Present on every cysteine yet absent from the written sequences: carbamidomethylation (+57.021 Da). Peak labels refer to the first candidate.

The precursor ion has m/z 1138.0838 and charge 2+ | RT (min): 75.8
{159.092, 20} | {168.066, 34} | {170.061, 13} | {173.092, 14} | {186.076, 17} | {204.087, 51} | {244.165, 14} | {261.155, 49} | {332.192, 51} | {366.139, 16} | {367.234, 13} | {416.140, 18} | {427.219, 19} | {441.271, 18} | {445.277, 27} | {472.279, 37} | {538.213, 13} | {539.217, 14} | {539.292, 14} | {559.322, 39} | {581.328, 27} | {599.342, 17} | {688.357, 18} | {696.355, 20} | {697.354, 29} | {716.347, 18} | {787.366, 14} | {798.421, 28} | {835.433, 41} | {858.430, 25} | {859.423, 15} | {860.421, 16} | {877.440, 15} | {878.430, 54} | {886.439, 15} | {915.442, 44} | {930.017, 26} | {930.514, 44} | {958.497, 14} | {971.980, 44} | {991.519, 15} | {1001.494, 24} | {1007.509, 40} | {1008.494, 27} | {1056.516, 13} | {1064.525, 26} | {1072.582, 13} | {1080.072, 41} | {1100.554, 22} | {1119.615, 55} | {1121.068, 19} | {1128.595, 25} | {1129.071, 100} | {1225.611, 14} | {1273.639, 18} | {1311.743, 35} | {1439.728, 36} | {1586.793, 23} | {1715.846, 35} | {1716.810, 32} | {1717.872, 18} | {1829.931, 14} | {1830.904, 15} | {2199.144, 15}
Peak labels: y2 +NK at 261.16; y3 +A at 332.19; y4 +L at 445.28; y5 +N at 559.32; y6 +E at 688.36; y7 +F at 835.43; y11 at 1273.64; y16++ at 930.51; b5 at 416.14; b17 at 1830.90; b20-NH3++ at 1056.52; precursor-H2O++ at 1129.07
Ranked matches:
1) DGAGDVAFVK[Trimethyl]HSTIFENLANK - 0.35
2) something unlisted - 0.65

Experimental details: Sampled organism(s): Homo sapiens. Sample conditions: material: wound fluid; clinical group: fingertip amputation wound; treatment: silicone finger cap. Protein cleavage by trypsin. Instrument | Q Exactive HF.